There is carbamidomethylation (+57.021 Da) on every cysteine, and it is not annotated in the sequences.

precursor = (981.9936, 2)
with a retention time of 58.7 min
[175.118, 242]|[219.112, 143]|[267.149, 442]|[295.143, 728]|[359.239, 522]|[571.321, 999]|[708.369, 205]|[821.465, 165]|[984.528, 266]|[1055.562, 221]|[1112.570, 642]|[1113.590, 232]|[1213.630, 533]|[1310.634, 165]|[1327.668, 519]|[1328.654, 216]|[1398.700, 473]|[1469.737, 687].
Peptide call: FFAQAANTGAYLHPDAIR (very strong, 99%)
Chemical formula: C90H131N25O25
Theoretical neutral mass: 1961.9748 Da
Share of listed intensity explained: 94%
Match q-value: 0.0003
From protein: Bifunctional uridylyltransferase/uridylyl-removing enzyme (glnD, A0A1I7NTU2)
Protein positions: 410-427
Neutral mass: 1961.973 Da
Order taken from the database: A3-Q4, P14-D15, A16-I17
Fragment annotation: y1 = 175.118, int. FA = 219.112, a2 = 267.149, b2 = 295.143, y3 = 359.239, y5 = 571.321, y6 = 708.369, y7 = 821.465, y8 = 984.528, y9 = 1055.562, y10 = 1112.570, y11 = 1213.630, y12-NH3 = 1310.634, y12 = 1327.668, y13 = 1398.700, y14 = 1469.737

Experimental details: The sample material stems from Hyphomicrobium sp. MC8b. Differential label-free shotgun proteomics of the unsequenced dichloromethane-degrading bacterium Hyphomicrobium sp. MC8b grown with dichloromethane or methanol as sole carbon source (five biological replicates each in the study), searched against a pan-proteome database of 13 Hyphomicrobium genomes. The aim was to identify proteins needed for dichloromethane degradation, notably the DcmA dehalogenase. Recorded for this sample: strain: MC8b; material: cells; medium: mineral minimal medium; time: exponential phase; genome: PRJEB40967. Proteins were cut into peptides with trypsin. The mass spectrometer was Q Exactive HF.